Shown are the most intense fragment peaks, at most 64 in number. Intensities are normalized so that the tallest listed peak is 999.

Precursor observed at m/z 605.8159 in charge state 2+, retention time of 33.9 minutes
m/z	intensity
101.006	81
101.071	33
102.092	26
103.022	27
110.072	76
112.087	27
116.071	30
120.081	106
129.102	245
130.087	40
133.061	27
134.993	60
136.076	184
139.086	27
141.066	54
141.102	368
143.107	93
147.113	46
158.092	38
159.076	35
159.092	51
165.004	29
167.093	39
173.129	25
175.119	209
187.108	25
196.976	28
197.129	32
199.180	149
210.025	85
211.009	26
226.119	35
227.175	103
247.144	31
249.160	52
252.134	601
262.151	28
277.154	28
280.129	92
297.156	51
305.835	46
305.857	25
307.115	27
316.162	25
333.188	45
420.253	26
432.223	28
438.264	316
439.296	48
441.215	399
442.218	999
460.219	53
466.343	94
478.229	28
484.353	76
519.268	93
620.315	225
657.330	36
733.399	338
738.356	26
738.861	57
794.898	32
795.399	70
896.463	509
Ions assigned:
y1: 175.12
y2: 262.15
y3: 333.19
y4: 519.27
y5: 620.32
y6: 733.40
y7: 896.46
b3: 478.23
y1-NH3: 158.09
y3-NH3: 316.16
b2-H2O: 297.16
b3-H2O: 460.22
immonium R-NH3: 112.09
immonium Y: 136.08
immonium W: 159.09
Suggested sequence: EK(+57.02)YLTWASR
How sure: 40%
Next best: (+57.02)-EKYLTWASR [15%]; E(+57.02)KYLTWASR [15%]; another sequence or form [30%]
The site of the modification is ambiguous.

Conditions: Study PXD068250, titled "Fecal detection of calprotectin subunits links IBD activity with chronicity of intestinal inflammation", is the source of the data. The specimen is from Homo sapiens. Proteins were cut into peptides with trypsin. For these measurements the instrument was Orbitrap Eclipse and fragmentation was done by HCD.